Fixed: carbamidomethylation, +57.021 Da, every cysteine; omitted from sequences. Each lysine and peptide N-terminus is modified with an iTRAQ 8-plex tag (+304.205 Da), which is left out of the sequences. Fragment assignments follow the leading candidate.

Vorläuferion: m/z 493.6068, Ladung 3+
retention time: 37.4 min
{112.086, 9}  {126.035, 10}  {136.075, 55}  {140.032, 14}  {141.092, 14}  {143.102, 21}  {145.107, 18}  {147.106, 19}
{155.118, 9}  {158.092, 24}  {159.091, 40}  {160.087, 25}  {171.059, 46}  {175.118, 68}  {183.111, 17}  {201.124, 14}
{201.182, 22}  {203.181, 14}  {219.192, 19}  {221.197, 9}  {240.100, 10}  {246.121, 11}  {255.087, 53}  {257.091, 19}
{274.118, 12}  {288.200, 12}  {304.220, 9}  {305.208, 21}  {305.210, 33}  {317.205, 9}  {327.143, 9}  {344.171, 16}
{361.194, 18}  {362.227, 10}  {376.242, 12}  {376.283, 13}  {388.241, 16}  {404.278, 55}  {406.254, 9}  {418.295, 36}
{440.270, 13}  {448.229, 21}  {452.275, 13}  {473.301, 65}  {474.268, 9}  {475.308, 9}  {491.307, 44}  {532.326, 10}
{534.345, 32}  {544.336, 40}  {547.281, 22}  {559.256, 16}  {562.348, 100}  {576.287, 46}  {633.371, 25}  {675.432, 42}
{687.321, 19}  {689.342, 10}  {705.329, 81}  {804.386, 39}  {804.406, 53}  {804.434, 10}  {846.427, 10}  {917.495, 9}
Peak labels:
175.118 → y1+ +R
361.194 → y2+ +W
448.229 → y3+ +S
576.287 → y4+ +Q
705.329 → y5+ +E
404.278 → b1+ +V
491.307 → b2+ +S
562.348 → b3+ +A
675.432 → b4+ +I
158.092 → y1-NH3+
344.171 → y2-NH3+
559.256 → y4-NH3+
687.321 → y5-H2O+
473.301 → b2-H2O+
544.336 → b3-H2O+
376.283 → a1+
246.121 → internal-SW-CO
274.118 → internal-SW
112.086 → immonium R-NH3
159.091 → immonium W
305.210 → cleaved tag
Proposed sequence: VSAIVEQSWR - fairly high
PTMs: only the fixed ones
Intensity explained: 49%
Backbone bonds with an ion: 9 of 9
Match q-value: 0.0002
Taxon: Mus musculus
Precursor neutral mass: 1477.799 Da

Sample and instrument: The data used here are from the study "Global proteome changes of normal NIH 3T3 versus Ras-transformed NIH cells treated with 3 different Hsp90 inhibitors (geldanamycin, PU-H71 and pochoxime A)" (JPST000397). The sample under study is from Mus musculus. Sample details: material: cultured fibroblast cells; time: 24 h treatment; medium: DMEM with 10% fetal bovine serum; mixed in run: normal NIH-3T3 and Ras-transformed NIH-3T3 cells treated with vehicle (DMSO), geldanamycin, PU-H71 or pochoxime A. Protease used: trypsin. Spectrometer: TripleTOF 5600.